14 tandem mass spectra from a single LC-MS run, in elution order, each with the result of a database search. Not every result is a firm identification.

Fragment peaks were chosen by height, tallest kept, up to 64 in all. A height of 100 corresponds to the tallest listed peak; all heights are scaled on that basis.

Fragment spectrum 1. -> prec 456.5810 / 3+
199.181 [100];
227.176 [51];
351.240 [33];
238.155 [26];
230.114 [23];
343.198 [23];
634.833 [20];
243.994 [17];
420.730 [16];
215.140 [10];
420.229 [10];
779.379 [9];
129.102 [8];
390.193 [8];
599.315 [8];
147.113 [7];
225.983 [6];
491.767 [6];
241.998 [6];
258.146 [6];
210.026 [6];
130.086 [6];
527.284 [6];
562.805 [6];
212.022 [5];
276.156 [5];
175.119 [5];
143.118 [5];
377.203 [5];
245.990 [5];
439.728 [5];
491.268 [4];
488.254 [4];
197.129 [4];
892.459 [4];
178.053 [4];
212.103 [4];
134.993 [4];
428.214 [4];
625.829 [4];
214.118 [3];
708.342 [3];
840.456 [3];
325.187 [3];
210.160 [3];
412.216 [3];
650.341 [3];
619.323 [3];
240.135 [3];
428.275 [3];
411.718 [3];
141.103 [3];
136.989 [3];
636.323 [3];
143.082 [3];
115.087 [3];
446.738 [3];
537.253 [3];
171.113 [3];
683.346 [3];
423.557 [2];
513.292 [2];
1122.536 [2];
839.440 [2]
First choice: VAGDRHLELTEK
Probability correct: 90%
Also possible: nothing close
Precursor mass error: +0.5 ppm; Explained intensity: 16%; Backbone bonds with an ion: 8 of 11; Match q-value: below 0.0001; From protein: Iron-dependent repressor IdeR (ideR, P9WMH1); Protein's organism: Mycobacterium tuberculosis
What each peak is: [(147.113, "y1"), (276.156, "y2"), (377.203, "y3"), (513.292, "y8(2+)"), (599.315, "y10(2+)"), (634.833, "y11(2+)"), (423.557, "y11(3+)"), (171.113, "b2"), (636.323, "b6"), (439.728, "b8(2+)"), (129.102, "y1-18"), (130.086, "y1-17"), (258.146, "y2-18"), (625.829, "y11-18(2+)"), (143.118, "a2")]

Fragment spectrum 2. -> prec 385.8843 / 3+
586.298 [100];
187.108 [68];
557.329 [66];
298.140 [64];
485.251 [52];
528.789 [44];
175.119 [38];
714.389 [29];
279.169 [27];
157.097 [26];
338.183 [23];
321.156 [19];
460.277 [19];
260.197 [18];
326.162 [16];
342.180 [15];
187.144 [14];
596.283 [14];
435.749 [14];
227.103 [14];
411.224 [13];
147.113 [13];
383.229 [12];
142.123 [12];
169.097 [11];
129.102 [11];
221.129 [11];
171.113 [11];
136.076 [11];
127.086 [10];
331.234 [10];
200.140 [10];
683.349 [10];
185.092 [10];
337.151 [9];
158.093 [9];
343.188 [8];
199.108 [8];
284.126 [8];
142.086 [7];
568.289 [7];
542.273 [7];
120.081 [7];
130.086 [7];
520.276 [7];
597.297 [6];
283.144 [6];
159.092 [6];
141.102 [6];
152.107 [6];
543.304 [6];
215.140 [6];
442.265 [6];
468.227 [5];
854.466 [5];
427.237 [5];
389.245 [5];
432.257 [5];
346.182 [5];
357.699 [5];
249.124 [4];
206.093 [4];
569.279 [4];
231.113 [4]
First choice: VWRPGQGTVR
Probability correct: 99%
Also possible: nothing close
Precursor mass error: +0.2 ppm; Explained intensity: 16%; Backbone bonds with an ion: 5 of 9; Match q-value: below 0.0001; From protein: Carboxylesterase/phospholipase LipF (lipF, O06350); Protein's organism: Mycobacterium tuberculosis
What each peak is: [(175.119, "y1"), (432.257, "y4"), (714.389, "y7"), (357.699, "y7(2+)"), (435.749, "y8(2+)"), (528.789, "y9(2+)"), (158.093, "y1-17"), (427.237, "y8-17(2+)"), (520.276, "y9-17(2+)"), (159.092, "imm W")]

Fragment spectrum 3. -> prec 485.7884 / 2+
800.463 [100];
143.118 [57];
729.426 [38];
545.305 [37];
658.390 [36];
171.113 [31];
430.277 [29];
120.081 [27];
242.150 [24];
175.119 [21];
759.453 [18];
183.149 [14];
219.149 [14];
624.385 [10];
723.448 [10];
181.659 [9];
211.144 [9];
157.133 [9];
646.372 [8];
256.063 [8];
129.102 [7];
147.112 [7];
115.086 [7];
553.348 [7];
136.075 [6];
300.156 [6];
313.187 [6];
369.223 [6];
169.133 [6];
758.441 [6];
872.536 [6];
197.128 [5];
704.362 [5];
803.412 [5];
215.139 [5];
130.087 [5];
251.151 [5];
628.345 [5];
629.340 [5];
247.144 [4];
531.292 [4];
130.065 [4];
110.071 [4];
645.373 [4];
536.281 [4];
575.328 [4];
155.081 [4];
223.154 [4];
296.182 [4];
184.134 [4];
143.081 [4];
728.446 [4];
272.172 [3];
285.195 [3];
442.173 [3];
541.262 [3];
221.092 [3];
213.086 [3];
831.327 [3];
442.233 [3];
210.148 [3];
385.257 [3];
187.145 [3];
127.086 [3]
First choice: AVAAIDALAR
Probability correct: 99%
Also possible: nothing close
Precursor mass error: +1.6 ppm; Explained intensity: 56%; Backbone bonds with an ion: 6 of 9; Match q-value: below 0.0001; From protein: Cullin, a subunit of E3 ubiquitin ligase (Rv3517, O53562); Protein's organism: Mycobacterium tuberculosis
What each peak is: [(175.119, "y1"), (430.277, "y4"), (545.305, "y5"), (658.390, "y6"), (729.426, "y7"), (800.463, "y8"), (171.113, "b2"), (242.150, "b3"), (313.187, "b4"), (143.118, "a2"), (285.195, "a4"), (115.086, "internal-AA-28"), (143.081, "internal-AA"), (300.156, "internal-AID")]

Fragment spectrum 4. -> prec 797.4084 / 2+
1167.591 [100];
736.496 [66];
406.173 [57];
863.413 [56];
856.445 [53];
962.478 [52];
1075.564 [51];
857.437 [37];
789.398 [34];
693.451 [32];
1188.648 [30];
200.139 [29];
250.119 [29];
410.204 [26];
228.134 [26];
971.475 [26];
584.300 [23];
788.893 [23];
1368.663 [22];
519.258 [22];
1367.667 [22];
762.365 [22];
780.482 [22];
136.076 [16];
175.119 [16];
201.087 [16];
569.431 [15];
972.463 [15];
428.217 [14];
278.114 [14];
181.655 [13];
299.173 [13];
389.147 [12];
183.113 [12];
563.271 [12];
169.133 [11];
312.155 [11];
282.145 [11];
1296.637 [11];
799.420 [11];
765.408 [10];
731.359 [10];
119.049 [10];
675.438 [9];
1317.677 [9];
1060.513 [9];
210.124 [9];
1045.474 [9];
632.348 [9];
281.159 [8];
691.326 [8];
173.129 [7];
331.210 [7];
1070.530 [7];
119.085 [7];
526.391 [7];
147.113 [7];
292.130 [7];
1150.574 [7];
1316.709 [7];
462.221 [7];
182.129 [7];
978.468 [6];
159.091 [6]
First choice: NYQLLVTAQTDAEK
Probability correct: 99%
Also possible: nothing close
Precursor mass error: -1.5 ppm; Explained intensity: 37%; Backbone bonds with an ion: 10 of 13; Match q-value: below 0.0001; From protein: Murein polymerase (ponA2, A0A5R1Z6W3); Protein's organism: Mycobacterium tuberculosis
What each peak is: [(147.113, "y1"), (462.221, "y4"), (563.271, "y5"), (691.326, "y6"), (762.365, "y7"), (863.413, "y8"), (962.478, "y9"), (1075.564, "y10"), (1188.648, "y11"), (1316.709, "y12"), (278.114, "b2"), (406.173, "b3"), (519.258, "b4"), (632.348, "b5"), (389.147, "b3-17"), (250.119, "a2"), (788.893, "precursor-17(2+)"), (136.076, "imm Y"), (789.398, "precursor-17(2+) iso1")]
Probable co-eluting peptide: QVAEPVDGPWANGVR, charge 2, m/z 797.90; its peaks: y1 175.119, b2 228.134, b3 299.173, y3 331.210, b4 428.217, y7 799.420, y8 856.445, y9 971.475, y11 1167.591, y12 1296.637, y13 1367.667

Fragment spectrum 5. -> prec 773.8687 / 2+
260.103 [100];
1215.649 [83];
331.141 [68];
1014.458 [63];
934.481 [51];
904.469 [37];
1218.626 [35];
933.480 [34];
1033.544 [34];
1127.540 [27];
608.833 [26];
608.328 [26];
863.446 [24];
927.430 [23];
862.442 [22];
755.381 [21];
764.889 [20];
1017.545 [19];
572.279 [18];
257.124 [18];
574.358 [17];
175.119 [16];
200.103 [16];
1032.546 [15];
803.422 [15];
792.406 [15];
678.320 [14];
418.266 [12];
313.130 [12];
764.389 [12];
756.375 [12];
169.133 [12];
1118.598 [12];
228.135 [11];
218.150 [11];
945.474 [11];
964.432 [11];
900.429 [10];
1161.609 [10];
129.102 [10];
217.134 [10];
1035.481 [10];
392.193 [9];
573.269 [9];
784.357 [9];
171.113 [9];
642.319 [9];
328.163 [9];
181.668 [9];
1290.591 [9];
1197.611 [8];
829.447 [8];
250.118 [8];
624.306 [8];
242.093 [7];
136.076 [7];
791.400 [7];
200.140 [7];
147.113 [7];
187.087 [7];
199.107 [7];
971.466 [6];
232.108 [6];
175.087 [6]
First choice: AANYLSGDFAAQYR
Probability correct: 90%
Also possible: nothing close
Precursor mass error: +1.1 ppm; Explained intensity: 15%; Backbone bonds with an ion: 6 of 13; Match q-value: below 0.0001; From protein: Probable conserved Mce associated membrane protein (Rv0178, O07422); Protein's organism: Mycobacterium tuberculosis
What each peak is: [(175.119, "y1"), (755.381, "y6"), (927.430, "y8"), (1014.458, "y9"), (1127.540, "y10"), (1290.591, "y11"), (257.124, "b3"), (136.076, "imm Y")]
Probable co-eluting peptide: AGAQGQVAAITEAAMR, charge 2, m/z 772.90; its peaks: b3 200.103, b4 328.163, y6 678.320, y8 862.442, y9 933.480, y10 1032.546

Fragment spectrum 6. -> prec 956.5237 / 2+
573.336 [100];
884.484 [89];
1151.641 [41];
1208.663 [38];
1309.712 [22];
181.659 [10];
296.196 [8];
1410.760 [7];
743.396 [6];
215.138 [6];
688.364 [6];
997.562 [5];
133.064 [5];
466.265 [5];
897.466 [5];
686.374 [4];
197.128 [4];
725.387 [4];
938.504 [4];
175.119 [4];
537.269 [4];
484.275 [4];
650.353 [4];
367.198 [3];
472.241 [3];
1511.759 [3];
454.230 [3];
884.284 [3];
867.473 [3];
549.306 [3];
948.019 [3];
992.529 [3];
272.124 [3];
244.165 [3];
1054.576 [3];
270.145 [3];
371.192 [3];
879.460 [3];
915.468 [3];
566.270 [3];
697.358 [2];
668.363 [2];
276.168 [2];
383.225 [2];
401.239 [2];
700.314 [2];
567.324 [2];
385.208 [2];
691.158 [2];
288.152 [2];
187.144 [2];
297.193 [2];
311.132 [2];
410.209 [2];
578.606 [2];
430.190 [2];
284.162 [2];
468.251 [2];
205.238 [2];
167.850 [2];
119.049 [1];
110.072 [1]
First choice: ITVSTTTGPGIPVDPSITR
Probability correct: 99%
Also possible: nothing close
Precursor mass error: +0.8 ppm; Explained intensity: 76%; Backbone bonds with an ion: 12 of 18; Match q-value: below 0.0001; From protein: Large ribosomal subunit protein uL1 (rplA, P9WHC7); Protein's organism: Mycobacterium tuberculosis
What each peak is: [(175.119, "y1"), (276.168, "y2"), (573.336, "y5"), (688.364, "y6"), (884.484, "y8"), (997.562, "y9"), (1151.641, "y11"), (1208.663, "y12"), (1309.712, "y13"), (1410.760, "y14"), (215.138, "b2"), (401.239, "b4"), (915.468, "b10"), (567.324, "y11-18(2+)"), (197.128, "b2-18"), (296.196, "b3-18"), (383.225, "b4-18"), (484.275, "b5-18"), (686.374, "b7-18"), (743.396, "b8-18"), (897.466, "b10-18"), (187.144, "a2"), (948.019, "precursor-17(2+)")]

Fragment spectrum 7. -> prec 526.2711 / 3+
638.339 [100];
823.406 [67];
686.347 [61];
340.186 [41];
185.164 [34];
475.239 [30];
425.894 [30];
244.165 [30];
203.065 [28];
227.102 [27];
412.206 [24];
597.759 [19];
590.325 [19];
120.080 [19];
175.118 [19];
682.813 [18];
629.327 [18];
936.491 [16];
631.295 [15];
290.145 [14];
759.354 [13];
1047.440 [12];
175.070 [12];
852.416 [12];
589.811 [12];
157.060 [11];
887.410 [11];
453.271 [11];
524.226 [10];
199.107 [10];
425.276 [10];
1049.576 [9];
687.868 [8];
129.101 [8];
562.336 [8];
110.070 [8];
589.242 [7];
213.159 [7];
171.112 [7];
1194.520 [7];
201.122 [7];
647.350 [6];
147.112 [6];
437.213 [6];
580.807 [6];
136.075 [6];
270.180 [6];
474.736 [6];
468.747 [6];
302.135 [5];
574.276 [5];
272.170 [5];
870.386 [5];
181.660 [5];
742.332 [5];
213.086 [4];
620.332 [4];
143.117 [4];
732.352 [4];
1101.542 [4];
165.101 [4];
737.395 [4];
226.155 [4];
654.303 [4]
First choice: SDVPELIHGPLEDR
Probability correct: 99%
Also possible: nothing close
Precursor mass error: +1.4 ppm; Explained intensity: 60%; Backbone bonds with an ion: 10 of 13; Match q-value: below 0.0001; From protein: Aminomethyltransferase (gcvT, P9WN51); Protein's organism: Mycobacterium tuberculosis
What each peak is: [(175.118, "y1"), (290.145, "y2"), (629.327, "y5"), (686.347, "y6"), (823.406, "y7"), (412.206, "y7(2+)"), (936.491, "y8"), (468.747, "y8(2+)"), (1049.576, "y9"), (589.811, "y10(2+)"), (638.339, "y11(2+)"), (425.894, "y11(3+)"), (687.868, "y12(2+)"), (203.065, "b2"), (302.135, "b3"), (474.736, "b9(2+)"), (580.807, "y10-18(2+)"), (175.070, "a2"), (199.107, "internal-PE-28"), (227.102, "internal-PE"), (340.186, "internal-PEL"), (453.271, "internal-PELI"), (590.325, "internal-PELIH"), (647.350, "internal-PELIHG"), (110.070, "imm H")]
Probable co-eluting peptide: LVGLFC[Carbamidomethyl]QQGHFDR, charge 3, m/z 526.26; its peaks: b2 213.159, b3 270.180, y3 437.213, y4 574.276, y5 631.295, y6 759.354, y7 887.410, y8 1047.440

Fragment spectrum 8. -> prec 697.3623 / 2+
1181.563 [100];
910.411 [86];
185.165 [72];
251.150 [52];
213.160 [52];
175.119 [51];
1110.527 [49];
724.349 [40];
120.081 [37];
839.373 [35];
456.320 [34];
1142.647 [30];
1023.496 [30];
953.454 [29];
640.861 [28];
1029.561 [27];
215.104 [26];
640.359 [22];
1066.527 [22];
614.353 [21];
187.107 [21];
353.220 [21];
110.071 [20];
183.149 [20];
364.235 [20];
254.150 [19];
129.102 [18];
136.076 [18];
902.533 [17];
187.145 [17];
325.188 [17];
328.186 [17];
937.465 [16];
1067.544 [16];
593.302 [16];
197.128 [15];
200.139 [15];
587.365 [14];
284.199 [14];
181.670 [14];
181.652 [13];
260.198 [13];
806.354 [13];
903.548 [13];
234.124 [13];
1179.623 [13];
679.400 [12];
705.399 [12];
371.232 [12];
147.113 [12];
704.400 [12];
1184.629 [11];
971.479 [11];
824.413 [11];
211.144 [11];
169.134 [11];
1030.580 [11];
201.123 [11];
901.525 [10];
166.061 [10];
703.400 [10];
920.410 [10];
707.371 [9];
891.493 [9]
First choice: VIASLADMGFVDR
Probability correct: 99%
Also possible: nothing close
Precursor mass error: +2.1 ppm; Explained intensity: 46%; Backbone bonds with an ion: 8 of 12; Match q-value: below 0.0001; From protein: HTH-type transcriptional regulator Rv0880 (Rv0880, P9WMF1); Protein's organism: Mycobacterium tuberculosis
What each peak is: [(175.119, "y1"), (593.302, "y5"), (724.349, "y6"), (839.373, "y7"), (910.411, "y8"), (1023.496, "y9"), (1110.527, "y10"), (1181.563, "y11"), (213.160, "b2"), (284.199, "b3"), (371.232, "b4"), (353.220, "b4-18"), (185.165, "a2"), (187.107, "internal-VD-28"), (201.123, "internal-SL"), (215.104, "internal-VD"), (120.081, "imm F")]
Probable co-eluting peptide: IHLDEVVMPVLK, charge 2, m/z 696.90; its peaks: y1 147.113, b2 251.150, y2 260.198, b3 364.235, y4 456.320, b6 707.371, y9 1029.561, y10 1142.647

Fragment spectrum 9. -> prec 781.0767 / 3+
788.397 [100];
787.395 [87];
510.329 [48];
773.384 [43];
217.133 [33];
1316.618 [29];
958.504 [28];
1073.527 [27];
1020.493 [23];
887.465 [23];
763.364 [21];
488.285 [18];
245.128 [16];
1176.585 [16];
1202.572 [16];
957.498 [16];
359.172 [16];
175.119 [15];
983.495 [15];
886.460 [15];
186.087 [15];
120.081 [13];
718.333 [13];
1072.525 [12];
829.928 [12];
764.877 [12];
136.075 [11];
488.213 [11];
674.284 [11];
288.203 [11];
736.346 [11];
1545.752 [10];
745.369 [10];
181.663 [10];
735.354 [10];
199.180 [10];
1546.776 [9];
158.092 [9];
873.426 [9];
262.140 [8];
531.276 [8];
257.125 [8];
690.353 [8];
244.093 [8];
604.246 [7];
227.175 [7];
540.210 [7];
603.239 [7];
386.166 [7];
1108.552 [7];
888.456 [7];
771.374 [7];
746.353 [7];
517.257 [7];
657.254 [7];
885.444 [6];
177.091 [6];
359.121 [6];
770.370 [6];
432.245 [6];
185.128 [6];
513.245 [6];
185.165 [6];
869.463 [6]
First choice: NAAELALIPDTNHLELLNHDK
Probability correct: 90%
Also possible: nothing close
Precursor mass error: +0.4 ppm; Explained intensity: 15%; Backbone bonds with an ion: 8 of 20; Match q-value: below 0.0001; From protein: Arginine--tRNA ligase (argS, P9WFW5); Protein's organism: Mycobacterium tuberculosis
What each peak is: [(262.140, "y2"), (513.245, "y4"), (1545.752, "y13"), (773.384, "y13(2+)"), (829.928, "y14(2+)"), (886.460, "y15(2+)"), (186.087, "b2"), (257.125, "b3"), (386.166, "b4"), (764.877, "y13-17(2+)"), (158.092, "a2")]

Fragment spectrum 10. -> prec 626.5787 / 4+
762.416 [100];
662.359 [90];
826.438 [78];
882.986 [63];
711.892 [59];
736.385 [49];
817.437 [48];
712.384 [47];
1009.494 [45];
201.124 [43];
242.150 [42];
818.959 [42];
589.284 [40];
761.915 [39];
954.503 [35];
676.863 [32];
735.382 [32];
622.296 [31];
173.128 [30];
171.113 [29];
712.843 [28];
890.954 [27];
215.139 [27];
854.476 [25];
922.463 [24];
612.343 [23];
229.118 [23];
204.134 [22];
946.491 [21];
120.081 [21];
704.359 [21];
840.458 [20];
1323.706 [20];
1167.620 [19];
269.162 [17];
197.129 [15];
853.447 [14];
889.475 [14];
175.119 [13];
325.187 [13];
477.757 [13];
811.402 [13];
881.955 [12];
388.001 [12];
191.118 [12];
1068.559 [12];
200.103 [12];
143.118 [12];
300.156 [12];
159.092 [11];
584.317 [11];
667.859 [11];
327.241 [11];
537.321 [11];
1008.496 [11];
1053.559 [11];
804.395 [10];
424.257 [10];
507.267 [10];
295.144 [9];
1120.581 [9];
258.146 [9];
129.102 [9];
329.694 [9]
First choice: AQLDALDAAERPGHLASAIADEIR
Probability correct: 60%
Also possible: nothing close
What each peak is: [(175.119, "y1"), (853.447, "y16(2+)"), (946.491, "y18(2+)"), (200.103, "b2"), (612.343, "b6")]
Probable co-eluting peptide: LGALTVGVVTRPFSFEGK, charge 3, m/z 626.69; its peaks: b2 171.113, y2 204.134, b3 242.150, y7 811.402, y10 1167.620, y12 1323.706

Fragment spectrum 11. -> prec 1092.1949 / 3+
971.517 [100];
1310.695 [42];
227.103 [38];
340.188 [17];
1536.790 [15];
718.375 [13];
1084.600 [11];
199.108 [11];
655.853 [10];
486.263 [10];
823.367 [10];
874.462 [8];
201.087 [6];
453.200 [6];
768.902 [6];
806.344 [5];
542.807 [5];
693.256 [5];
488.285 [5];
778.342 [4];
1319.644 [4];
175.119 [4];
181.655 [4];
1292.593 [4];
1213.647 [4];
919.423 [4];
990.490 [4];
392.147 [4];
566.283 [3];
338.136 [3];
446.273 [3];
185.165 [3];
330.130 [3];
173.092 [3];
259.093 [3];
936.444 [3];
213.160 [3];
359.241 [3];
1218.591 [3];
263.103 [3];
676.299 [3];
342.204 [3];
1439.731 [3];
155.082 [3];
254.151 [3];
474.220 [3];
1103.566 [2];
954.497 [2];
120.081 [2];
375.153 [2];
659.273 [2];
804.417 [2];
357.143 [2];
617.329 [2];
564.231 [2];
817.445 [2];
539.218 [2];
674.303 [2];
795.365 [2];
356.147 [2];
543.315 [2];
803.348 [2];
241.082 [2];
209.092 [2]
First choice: FDEFGNIITDSAVAEEPEPELPGVTEEALR
Probability correct: 99%
Also possible: nothing close
Precursor mass error: +1.9 ppm; Explained intensity: 88%; Backbone bonds with an ion: 18 of 29; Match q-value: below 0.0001; From protein: Polyketide synthase Pks13 (pks13, I6X8D2); Protein's organism: Mycobacterium tuberculosis
What each peak is: [(175.119, "y1"), (359.241, "y3"), (488.285, "y4"), (617.329, "y5"), (718.375, "y6"), (817.445, "y7"), (874.462, "y8"), (971.517, "y9"), (486.263, "y9(2+)"), (1084.600, "y10"), (542.807, "y10(2+)"), (1213.647, "y11"), (1310.695, "y12"), (655.853, "y12(2+)"), (1439.731, "y13"), (1536.790, "y14"), (768.902, "y14(2+)"), (263.103, "b2"), (392.147, "b3"), (539.218, "b4"), (823.367, "b7"), (936.444, "b8"), (954.497, "y9-17"), (693.256, "b6-17"), (806.344, "b7-17"), (919.423, "b8-17"), (1292.593, "b12-18"), (795.365, "a7"), (155.082, "internal-PG"), (173.092, "internal-AE-28"), (199.108, "internal-EP-28"), (201.087, "internal-AE"), (209.092, "internal-EP-18"), (227.103, "internal-EP"), (241.082, "internal-EE-18"), (254.151, "internal-PGV"), (259.093, "internal-EE"), (330.130, "internal-AEE"), (338.136, "internal-EEP-18"), (340.188, "internal-PEL"), (356.147, "internal-EEP"), (375.153, "internal-TDSA"), (453.200, "internal-EPEP"), (566.283, "internal-PEPEL"), (120.081, "imm F")]

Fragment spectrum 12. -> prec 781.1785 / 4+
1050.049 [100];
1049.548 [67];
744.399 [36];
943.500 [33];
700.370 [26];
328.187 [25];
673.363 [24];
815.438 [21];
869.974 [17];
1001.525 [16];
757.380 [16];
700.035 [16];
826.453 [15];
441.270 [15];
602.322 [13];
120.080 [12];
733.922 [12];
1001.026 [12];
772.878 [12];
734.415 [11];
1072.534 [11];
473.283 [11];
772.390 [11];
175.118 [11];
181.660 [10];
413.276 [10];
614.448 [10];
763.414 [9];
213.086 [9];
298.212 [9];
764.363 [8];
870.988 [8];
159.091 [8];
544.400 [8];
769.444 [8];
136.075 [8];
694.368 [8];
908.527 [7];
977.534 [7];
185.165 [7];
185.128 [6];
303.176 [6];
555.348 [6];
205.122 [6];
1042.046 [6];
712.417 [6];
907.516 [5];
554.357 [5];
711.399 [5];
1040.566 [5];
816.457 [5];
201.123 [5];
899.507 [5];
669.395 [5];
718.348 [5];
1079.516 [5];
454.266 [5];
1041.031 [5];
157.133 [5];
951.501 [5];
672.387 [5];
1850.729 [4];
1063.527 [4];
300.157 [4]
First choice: IALIANDLTVPDFSNAEVERPLAVSLPTR
Probability correct: 90%
Also possible: nothing close
Precursor mass error: +1.0 ppm; Explained intensity: 53%; Backbone bonds with an ion: 13 of 28; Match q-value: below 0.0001; From protein: DNA polymerase III subunit alpha (dnaE1, P9WNT7); Protein's organism: Mycobacterium tuberculosis
What each peak is: [(175.118, "y1"), (555.348, "y10(2+)"), (669.395, "y12(2+)"), (733.922, "y13(2+)"), (769.444, "y14(2+)"), (826.453, "y15(2+)"), (869.974, "y16(2+)"), (943.500, "y17(2+)"), (1001.026, "y18(2+)"), (1049.548, "y19(2+)"), (700.035, "y19(3+)"), (185.128, "b2"), (298.212, "b3"), (711.399, "b7"), (328.187, "y6-17(2+)"), (1041.031, "y19-17(2+)"), (694.368, "b7-17"), (907.516, "b9-18"), (157.133, "a2"), (300.157, "internal-AEV"), (120.080, "imm F"), (700.370, "y19(3+) iso1"), (1001.525, "y18(2+) iso1"), (1050.049, "y19(2+) iso1")]

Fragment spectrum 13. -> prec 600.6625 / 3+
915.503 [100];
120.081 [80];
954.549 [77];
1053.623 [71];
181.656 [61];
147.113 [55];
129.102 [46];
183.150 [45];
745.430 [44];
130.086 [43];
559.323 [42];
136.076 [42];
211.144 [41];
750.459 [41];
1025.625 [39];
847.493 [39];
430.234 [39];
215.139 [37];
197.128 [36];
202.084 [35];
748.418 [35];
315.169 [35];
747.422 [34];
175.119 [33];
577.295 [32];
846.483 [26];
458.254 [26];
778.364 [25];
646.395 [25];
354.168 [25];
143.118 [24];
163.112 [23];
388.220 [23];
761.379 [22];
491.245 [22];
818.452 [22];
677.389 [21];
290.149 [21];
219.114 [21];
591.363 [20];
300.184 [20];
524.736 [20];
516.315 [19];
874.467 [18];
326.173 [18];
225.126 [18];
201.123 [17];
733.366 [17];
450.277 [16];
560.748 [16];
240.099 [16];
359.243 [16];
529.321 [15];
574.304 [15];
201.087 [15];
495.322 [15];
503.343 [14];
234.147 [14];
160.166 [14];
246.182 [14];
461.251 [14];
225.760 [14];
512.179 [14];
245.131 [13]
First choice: SNLIGMGVIPLQFPEGK
Probability correct: 90%
Also possible: nothing close
Precursor mass error: +0.3 ppm; Explained intensity: 27%; Backbone bonds with an ion: 7 of 16; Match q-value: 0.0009; From protein: Aconitate hydratase A (acn, O53166); Protein's organism: Mycobacterium tuberculosis
What each peak is: [(147.113, "y1"), (430.234, "y4"), (577.295, "y5"), (818.452, "y7"), (915.503, "y8"), (458.254, "y8(2+)"), (202.084, "b2"), (315.169, "b3"), (129.102, "y1-18"), (130.086, "y1-17"), (120.081, "imm F")]
Probable co-eluting peptide: YVELSDAYLSVAEALR, charge 3, m/z 600.31; its peaks: y1 175.119, y3 359.243, y5 559.323, y7 745.430, b7 778.364

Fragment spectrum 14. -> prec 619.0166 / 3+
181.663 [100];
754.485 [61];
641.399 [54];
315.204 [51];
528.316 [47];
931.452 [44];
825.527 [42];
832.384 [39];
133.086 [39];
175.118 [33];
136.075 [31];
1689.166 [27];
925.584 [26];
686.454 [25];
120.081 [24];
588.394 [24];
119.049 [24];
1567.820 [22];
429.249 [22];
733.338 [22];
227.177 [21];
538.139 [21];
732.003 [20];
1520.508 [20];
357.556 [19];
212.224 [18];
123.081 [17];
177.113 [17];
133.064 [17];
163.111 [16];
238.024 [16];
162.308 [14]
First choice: AAAQFDEVVVAILVNPAK
Probability correct: 90%
Also possible: nothing close
Precursor mass error: +1.5 ppm; Explained intensity: 40%; Backbone bonds with an ion: 8 of 17; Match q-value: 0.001; From protein: Phosphopantetheine adenylyltransferase (coaD, P9WPA5); Protein's organism: Mycobacterium tuberculosis
What each peak is: [(315.204, "y3"), (429.249, "y4"), (528.316, "y5"), (641.399, "y6"), (754.485, "y7"), (825.527, "y8"), (832.384, "b8"), (931.452, "b9"), (120.081, "imm F")]

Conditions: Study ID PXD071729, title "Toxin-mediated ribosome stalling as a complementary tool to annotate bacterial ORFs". Origin (species): Mycobacterium tuberculosis H37Rv. enzyme=trypsin. MS used: Orbitrap Eclipse.